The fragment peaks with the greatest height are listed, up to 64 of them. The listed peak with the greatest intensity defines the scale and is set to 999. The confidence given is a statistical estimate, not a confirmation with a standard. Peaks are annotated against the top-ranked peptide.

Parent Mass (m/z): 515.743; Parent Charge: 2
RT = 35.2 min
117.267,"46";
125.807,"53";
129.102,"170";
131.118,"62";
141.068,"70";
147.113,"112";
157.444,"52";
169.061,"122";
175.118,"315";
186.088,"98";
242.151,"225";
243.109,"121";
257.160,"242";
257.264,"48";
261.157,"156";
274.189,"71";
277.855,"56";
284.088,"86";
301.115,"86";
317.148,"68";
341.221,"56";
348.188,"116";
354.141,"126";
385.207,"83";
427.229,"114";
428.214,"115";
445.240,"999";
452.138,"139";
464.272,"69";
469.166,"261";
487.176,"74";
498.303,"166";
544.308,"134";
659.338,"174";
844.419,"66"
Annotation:
y1-H2O 129.102
y1 147.113
b2-H2O 169.061
internal GQ 186.088
internal GGQ 243.109
y2 261.157
internal GQD 301.115
y3 348.188
b4-H2O 354.141
y4-H2O 427.229
y4-NH3 428.214
y4 445.240
b5-H2O 469.166
b5 487.176
y5 544.308
y6 659.338
y8 844.419
Best candidate: EGGQDVPSNK, confident
Molecular formula: C41H67N13O18
Calculated monoisotopic mass: 1029.4727 Da
Share of listed intensity explained: 62%
Bonds covered: 7 of 9
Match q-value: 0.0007
Source protein: F-box-like/WD repeat-containing protein TBL1XR1 (Tbl1xr1, Q8BHJ5)
Protein's organism: Mus musculus
Precursor neutral mass: 1029.471 Da

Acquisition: Species sampled: Mus musculus. Recorded for this sample: strain: Flp-In T-REx 293; material: cells; genotype: TBLR1 knockout; treatment: bait: wild-type TBLR1-mCherry. The protein sample was treated with trypsin for digestion. The experiment used HCD for fragmentation.